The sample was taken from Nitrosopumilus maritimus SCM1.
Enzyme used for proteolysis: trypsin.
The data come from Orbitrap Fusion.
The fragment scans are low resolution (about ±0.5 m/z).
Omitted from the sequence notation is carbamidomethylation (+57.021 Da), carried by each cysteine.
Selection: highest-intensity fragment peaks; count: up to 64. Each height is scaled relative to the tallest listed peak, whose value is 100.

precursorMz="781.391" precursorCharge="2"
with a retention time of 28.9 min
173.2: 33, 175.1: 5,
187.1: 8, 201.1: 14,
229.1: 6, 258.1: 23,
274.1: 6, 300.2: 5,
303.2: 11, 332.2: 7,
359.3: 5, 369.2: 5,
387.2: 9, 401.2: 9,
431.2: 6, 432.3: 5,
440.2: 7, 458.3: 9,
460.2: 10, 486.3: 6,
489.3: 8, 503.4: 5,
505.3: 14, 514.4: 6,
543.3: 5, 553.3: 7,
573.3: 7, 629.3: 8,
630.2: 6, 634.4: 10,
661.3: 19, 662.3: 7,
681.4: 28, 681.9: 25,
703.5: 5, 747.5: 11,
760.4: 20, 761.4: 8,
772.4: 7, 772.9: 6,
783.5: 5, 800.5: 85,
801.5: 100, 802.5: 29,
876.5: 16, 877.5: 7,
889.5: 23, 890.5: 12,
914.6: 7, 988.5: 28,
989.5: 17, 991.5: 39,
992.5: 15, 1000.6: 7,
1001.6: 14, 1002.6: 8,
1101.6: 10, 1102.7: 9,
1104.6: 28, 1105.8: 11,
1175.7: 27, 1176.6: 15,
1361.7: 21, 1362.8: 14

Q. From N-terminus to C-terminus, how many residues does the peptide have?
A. Its length is 14 residues.

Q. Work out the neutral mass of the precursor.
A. The neutral mass is 1560.767 Da, from (m/z − 1.00728) × 2.

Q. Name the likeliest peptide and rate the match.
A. SLGEALDELESDRK 99%

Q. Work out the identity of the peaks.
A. 173.2 a2 | 201.1 b2 | 258.1 b3 | 303.2 y2 | 359.3 a4 | 369.2 b4-H2O | 387.2 b4 | 401.2 y3-NH3 | 440.2 b5-H2O | 458.3 b5 | 505.3 y4 | 543.3 a6 | 553.3 b6-H2O | 634.4 y5 | 681.4 y12++ | 747.5 y6 | 772.4 prec-H2O++ | 876.5 y7 | 877.5 y7 13C | 991.5 y8 | 992.5 y8 13C | 1104.6 y9 | 1105.8 y9 13C | 1175.7 y10 | 1176.6 y10 13C | 1361.7 y12 | 1362.8 y12 13C